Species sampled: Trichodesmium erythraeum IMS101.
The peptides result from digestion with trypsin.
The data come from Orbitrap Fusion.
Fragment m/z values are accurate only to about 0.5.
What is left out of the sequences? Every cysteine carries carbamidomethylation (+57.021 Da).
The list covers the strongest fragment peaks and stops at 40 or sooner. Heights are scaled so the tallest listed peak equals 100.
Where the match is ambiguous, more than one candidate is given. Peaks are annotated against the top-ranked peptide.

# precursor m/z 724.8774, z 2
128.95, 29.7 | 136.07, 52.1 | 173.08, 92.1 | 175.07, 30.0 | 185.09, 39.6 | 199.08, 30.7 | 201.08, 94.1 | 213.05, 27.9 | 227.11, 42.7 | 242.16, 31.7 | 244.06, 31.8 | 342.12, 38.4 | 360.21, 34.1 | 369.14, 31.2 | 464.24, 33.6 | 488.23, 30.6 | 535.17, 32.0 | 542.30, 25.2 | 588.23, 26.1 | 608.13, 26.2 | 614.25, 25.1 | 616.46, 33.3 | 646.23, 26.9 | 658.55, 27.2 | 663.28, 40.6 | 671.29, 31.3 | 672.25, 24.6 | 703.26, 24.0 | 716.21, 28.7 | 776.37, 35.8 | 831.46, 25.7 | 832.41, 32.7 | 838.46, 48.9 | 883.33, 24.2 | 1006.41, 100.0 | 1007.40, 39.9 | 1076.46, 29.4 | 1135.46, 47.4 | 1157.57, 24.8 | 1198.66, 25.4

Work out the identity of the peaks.
464.24 is y4, 535.17 is y5 +A, 663.28 is y6 +Q, 776.37 is y7 +L, 1006.41 is y9 +TE, 1135.46 is y10 +E, 201.08 is b2 +SI, 646.23 is y6-NH3, 173.08 is a2, 1007.40 is y9 M+1

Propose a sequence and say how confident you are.
SIIETELQASETK [99%]

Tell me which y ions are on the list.
y4, y5, y6, y7, y9 and y10.